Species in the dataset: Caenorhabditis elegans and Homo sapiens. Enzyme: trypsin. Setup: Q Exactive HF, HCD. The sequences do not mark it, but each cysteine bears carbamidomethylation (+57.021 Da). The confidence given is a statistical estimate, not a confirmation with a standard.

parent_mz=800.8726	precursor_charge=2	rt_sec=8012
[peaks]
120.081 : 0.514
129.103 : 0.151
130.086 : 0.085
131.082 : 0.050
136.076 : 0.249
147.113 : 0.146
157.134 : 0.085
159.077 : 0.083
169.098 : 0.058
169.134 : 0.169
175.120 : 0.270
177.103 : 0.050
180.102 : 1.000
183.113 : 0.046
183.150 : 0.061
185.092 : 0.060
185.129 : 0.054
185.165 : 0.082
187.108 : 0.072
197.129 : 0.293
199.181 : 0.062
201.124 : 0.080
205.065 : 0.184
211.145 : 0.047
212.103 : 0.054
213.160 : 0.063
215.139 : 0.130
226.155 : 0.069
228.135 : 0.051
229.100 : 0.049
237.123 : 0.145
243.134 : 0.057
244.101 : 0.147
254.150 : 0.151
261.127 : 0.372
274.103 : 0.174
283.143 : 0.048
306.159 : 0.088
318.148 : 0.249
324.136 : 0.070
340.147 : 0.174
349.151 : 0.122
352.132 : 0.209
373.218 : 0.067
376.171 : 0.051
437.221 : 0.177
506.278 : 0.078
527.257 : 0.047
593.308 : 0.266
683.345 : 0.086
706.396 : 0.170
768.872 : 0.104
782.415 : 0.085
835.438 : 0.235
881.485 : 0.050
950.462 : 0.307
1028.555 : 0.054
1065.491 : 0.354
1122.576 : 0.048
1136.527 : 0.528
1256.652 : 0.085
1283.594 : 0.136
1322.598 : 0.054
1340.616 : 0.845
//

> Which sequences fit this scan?
IM(ox)GFADDEISSIMR, 99%

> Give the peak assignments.
y_12 at 1340.616, y_10 at 1136.527, immonium F at 120.081, b_2 at 261.127, y_9 at 1065.491, y_8 at 950.462, b_2-CH4SO at 197.129, y_1 at 175.120, y_5 at 593.308, b_3 at 318.148, y_7 at 835.438, int M(ox)GF at 352.132, int M(ox)G at 205.065, y_6 at 706.396, b_3-CH4SO at 254.150, y_11 at 1283.594, int EI-CO at 215.139, p-CH4SO++ at 768.872, y_2 at 306.159, int IS at 201.124, y_4 at 506.278, int EI at 243.134, y_12-H2O at 1322.598, int IS-H2O at 183.113

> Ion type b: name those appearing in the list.
b2 and b3.